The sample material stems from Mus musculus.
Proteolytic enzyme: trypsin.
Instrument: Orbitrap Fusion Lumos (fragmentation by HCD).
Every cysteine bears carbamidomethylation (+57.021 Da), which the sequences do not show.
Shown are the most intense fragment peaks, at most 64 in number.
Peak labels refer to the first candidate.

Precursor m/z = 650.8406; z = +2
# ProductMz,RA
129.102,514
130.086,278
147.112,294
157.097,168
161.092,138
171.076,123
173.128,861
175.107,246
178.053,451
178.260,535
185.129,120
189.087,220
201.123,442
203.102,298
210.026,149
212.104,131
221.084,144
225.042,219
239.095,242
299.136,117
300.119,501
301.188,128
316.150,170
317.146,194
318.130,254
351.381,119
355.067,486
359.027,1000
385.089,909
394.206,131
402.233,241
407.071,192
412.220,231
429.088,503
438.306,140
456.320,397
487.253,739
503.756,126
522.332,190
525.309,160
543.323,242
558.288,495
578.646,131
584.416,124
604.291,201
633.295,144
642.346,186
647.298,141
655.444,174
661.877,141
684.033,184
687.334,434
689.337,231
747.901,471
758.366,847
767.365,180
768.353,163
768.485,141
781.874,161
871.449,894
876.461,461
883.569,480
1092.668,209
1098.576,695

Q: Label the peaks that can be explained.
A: 147.112 y1; 487.253 y4; 558.288 y5; 687.334 y6; 758.366 y7; 871.449 y8; 1098.576 y11; 203.102 b2; 317.146 b4; 129.102 y1-18; 130.086 y1-17; 299.136 b4-18; 412.220 b5-18; 525.309 b6-18; 175.107 a2

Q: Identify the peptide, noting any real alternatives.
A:
  TTGGLLAEAPNEK, high

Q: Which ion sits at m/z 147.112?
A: m/z 147.112 = y1; the last residue (K), charge 1+.